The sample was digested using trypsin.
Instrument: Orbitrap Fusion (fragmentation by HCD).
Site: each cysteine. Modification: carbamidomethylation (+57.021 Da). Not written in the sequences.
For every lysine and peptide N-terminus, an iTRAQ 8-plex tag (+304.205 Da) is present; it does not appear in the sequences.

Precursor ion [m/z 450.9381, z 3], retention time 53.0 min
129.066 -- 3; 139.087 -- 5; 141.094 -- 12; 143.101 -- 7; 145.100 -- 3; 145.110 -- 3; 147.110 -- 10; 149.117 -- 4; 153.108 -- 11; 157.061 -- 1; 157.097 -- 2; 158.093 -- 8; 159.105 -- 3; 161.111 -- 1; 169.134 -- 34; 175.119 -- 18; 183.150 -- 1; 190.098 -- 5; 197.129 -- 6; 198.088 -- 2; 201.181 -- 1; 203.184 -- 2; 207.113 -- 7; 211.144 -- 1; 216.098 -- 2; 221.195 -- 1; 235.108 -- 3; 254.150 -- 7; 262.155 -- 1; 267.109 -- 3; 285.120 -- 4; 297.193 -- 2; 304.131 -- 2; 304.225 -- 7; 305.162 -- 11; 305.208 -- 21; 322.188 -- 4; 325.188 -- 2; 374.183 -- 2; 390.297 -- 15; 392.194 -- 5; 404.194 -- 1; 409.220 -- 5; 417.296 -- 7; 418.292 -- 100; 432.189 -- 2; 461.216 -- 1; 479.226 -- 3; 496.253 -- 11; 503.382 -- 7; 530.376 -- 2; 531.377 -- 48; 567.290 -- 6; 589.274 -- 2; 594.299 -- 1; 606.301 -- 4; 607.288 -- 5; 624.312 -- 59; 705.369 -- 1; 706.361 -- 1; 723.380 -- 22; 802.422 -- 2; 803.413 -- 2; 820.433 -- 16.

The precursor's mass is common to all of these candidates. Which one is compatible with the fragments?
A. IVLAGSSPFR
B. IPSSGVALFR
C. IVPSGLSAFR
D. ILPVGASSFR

D fits best.

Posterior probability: 0.99
Interpreted peaks: 624.312: y6, 531.377: b2, 169.134: PV-CO internal, 723.380: y7, 175.119: y1, 820.433: y8, 305.162: y2-NH3, 496.253: y4, 158.093: y1-NH3, 254.150: PVG internal, 207.113: SF-CO internal, 503.382: a2, 197.129: PV internal, 567.290: y5, 392.194: y3-NH3, 607.288: y6-NH3, 409.220: y3, 322.188: y2, 606.301: y6-H2O, 235.108: SF internal, 479.226: y4-NH3, 129.066: GA internal, 157.097: VG internal, 216.098: GAS internal, 803.413: y8-NH3, 802.422: y8-H2O, 198.088: GAS-H2O internal, 325.188: PVGA internal, 705.369: y7-H2O, 211.144: LP internal, 183.150: LP-CO internal